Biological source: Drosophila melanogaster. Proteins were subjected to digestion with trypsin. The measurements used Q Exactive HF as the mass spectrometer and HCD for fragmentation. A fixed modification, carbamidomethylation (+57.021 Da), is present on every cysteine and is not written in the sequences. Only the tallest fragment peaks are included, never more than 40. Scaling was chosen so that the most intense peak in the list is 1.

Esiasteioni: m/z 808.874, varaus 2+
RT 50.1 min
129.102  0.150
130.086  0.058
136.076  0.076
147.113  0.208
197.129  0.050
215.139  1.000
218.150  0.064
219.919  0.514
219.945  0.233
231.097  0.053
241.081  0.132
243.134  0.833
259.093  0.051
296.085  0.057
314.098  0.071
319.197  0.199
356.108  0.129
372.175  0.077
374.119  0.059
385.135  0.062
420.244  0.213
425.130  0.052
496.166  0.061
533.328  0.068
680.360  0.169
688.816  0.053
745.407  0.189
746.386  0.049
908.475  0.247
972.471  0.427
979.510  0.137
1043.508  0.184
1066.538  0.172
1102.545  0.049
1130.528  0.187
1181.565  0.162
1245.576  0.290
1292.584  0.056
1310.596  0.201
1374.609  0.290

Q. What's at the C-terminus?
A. The residue is lysine (K).

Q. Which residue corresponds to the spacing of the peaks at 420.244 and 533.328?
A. Observed 113.084, residue mass 113.084, matched to leucine or isoleucine (L/I).

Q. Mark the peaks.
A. y1 +K = 147.113; y2 +A = 218.150; y3 +T = 319.197; y4 +T = 420.244; y5 +L = 533.328; y6 +M(+15.99) = 680.360; y8 +YE = 972.471; y9 +A = 1043.508; y10 +S = 1130.528; y11 +D = 1245.576; y12 +E = 1374.609; b2 +IE = 243.134; b3 +E = 372.175; y1-H2O = 129.102; y1-NH3 = 130.086; y7-CH4SO = 745.407; y8-CH4SO = 908.475; y9-CH4SO = 979.510; y10-CH4SO = 1066.538; y11-CH4SO = 1181.565; a2 = 215.139; internal EE-CO = 231.097; internal EE-H2O = 241.081; internal EE = 259.093; internal EED-H2O = 356.108; internal EED = 374.119; immonium Y = 136.076

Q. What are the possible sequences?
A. IEEDSAYEM(+15.99)LTTAK
Reliability: 99%

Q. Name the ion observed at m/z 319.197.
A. The signal at m/z 319.197 corresponds to y3, namely the last 3 residues (TAK), charge 1+.

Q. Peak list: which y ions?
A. y1, y2, y3, y4, y5, y6, y8, y9, y10, y11 and y12.

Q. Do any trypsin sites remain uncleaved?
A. Zero missed sites.